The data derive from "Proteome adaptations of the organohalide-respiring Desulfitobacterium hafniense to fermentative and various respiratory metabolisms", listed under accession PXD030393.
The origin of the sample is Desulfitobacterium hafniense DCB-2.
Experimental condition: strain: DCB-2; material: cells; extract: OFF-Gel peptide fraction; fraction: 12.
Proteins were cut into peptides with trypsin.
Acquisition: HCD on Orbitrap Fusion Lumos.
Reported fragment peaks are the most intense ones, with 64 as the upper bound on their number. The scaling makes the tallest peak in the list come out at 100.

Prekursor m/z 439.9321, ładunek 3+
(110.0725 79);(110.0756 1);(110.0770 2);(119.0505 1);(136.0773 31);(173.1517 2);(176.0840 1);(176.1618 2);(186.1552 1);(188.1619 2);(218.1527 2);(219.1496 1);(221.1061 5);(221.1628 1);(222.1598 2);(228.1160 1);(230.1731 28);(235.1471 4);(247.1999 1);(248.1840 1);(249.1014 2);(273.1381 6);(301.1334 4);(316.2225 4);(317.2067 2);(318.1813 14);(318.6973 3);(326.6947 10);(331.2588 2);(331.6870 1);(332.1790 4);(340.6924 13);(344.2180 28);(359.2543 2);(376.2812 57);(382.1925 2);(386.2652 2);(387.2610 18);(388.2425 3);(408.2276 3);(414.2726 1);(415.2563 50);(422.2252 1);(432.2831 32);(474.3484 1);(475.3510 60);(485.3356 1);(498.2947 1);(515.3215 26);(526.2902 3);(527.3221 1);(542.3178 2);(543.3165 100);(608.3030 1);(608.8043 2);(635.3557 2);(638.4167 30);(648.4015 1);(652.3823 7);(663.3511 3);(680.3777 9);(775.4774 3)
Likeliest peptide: [TMT6plex]-NAQHYVK[TMT6plex]
Posterior probability: 99%
Other candidates: none in contention
Molecular formula: C54[13C]8H98N14[15N]2O15
Precursor mass error: +10.5 ppm
Share of listed intensity explained: 83%
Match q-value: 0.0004
From protein: Periplasmic solute binding protein (Dhaf_2998, B8FYU8)
Position in protein: 167-173
Taxon: Desulfitobacterium hafniense
Order taken from the database: none
Assigned peaks: 110.0725 (H immonium); 136.0773 (Y immonium); 230.1731 (intact tag); 273.1381 (internal-HY-CO); 301.1334 (internal-HY); 316.2225 (a1); 331.6870 (b4-H2O++); 332.1790 (b4-NH3++); 340.6924 (b4++); 344.2180 (b1); 359.2543 (y1-NH3); 376.2812 (y1); 387.2610 (a2); 388.2425 (y4++); 415.2563 (b2); 422.2252 (b5++); 475.3510 (y2); 515.3215 (a3); 526.2902 (b3-NH3); 543.3165 (b3); 638.4167 (y3); 652.3823 (a4); 663.3511 (b4-NH3); 680.3777 (b4); 775.4774 (y4)